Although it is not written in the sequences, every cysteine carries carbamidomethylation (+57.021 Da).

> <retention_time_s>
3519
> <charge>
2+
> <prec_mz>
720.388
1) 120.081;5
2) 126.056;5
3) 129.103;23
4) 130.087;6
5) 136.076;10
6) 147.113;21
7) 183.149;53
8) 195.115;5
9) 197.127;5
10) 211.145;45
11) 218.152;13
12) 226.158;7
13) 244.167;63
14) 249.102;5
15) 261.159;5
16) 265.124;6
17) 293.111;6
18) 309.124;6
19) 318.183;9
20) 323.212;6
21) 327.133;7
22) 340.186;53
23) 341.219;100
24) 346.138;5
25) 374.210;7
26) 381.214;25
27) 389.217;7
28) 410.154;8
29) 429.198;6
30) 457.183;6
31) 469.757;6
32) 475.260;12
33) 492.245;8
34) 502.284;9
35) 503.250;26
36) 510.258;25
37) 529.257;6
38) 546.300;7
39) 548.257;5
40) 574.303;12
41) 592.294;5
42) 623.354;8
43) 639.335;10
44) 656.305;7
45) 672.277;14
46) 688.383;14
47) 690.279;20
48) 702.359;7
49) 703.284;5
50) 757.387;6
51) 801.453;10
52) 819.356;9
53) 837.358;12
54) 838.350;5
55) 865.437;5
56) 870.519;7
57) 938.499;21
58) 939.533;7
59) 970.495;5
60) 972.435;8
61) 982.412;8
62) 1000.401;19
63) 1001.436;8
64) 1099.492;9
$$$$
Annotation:
| m/z | ion |
|---|---|
| 147.113 | y1 +K |
| 261.159 | y2 +N |
| 318.183 | y3 +G |
| 389.217 | y4 +A |
| 801.453 | y8 |
| 938.499 | y9 +H |
| 469.757 | y9(2+) |
| 211.145 | b2 +PL |
| 374.210 | b3 +Y |
| 639.335 | b5 +QH |
| 129.103 | y1-H2O |
| 130.087 | y1-NH3 |
| 183.149 | a2 |
| 136.076 | Y immonium |
Candidate sequences: {"PLYQHIADLAGNK": "99%"}
Mods: none; Chemical formula: C65H102N18O19; Monoisotopic mass: 1438.7569 Da; Matched intensity: 27%; Bonds covered: 8 of 12; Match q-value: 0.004; Observed mass: 1438.761 Da; Cleavage: one end was not made by the enzyme; Residues whose order the peaks leave open: P1-L2, I6-L9

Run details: Trophosome proteins extracted, separated by SDS-PAGE, in-gel trypsin digested; LC-MS/MS on LTQ Orbitrap; Mascot search against host and symbiont databases, emPAI quantitation. Sample conditions: organism: Paraescarpia echinospica with endosymbiont; material: trophosome; setting: deep-sea cold seep. Proteins were cut into peptides with trypsin. Instrument = LTQ Orbitrap.